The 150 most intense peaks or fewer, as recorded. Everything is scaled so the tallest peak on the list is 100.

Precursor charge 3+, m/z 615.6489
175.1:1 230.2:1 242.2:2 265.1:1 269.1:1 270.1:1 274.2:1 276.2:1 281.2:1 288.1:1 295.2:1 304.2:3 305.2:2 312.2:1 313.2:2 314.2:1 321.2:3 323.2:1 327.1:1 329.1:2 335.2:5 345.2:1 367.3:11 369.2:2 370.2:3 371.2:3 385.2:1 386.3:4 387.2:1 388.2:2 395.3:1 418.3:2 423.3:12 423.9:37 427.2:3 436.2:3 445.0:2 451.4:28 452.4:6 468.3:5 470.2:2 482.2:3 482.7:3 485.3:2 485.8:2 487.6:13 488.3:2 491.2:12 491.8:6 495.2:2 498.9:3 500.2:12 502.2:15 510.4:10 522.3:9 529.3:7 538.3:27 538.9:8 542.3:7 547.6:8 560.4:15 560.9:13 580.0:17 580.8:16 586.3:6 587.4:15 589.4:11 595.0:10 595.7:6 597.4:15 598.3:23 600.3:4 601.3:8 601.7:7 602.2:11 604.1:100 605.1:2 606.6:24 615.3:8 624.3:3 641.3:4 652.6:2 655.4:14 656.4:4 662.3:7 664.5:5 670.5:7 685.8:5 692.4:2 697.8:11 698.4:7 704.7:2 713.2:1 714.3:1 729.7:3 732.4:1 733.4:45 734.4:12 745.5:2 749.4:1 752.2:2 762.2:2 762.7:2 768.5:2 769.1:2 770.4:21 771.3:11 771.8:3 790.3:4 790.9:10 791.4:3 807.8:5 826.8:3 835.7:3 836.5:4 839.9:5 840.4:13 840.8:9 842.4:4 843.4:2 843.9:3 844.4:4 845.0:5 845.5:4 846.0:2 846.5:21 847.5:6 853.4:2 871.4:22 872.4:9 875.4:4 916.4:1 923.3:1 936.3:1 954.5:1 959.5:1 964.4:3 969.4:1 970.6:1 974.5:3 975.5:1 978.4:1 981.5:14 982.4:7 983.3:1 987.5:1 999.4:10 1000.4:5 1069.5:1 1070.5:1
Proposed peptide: (tmtpro)-IDEALQTDGFFER
Confidence in the match: confident
Modified residues: a TMTpro tag on the N-terminus; Calculated mass: 1843.9277 Da; Error: -1.5 ppm; Backbone bonds with an ion: 9 of 12; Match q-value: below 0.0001; From protein: Putative DNA-binding protein (KY5_2619, A0A291Q823); Protein positions: 63-75; Taxon: Streptomyces formicae; Order taken from the database: I1-E3, E12-R13
Peak assignments:
- y2, 304.2
- b5 2+, 423.9
- y7 2+, 436.2
- y3, 451.4
- y3 isotope, 452.4
- y8-H2O 2+, 491.2
- y8 2+, 500.2
- b7 2+, 538.3
- y4, 598.3
- y5, 655.4
- y5 isotope, 656.4
- b3, 662.3
- b10 2+, 697.8
- b4, 733.4
- b4 isotope, 734.4
- y6, 770.4
- y6 isotope, 771.3
- b5, 846.5
- b5 isotope, 847.5
- y7, 871.4
- y7 isotope, 872.4
- b6, 974.5
- b6 isotope, 975.5
- y8-H2O, 981.5
- y8, 999.4
- y8 isotope, 1000.4

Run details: Organism(s): Streptomyces formicae. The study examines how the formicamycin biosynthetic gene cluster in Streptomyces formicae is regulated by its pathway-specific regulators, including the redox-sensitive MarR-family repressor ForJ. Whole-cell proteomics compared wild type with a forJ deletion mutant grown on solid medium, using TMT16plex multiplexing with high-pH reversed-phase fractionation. Conditions of this sample: material: whole-cell biomass; medium: SFM agar; time: 5 days growth. For digestion, trypsin was used. Acquisition details: instrument Orbitrap Eclipse, fragmentation CID. Fragments were measured at unit resolution, so match them within 0.5 m/z.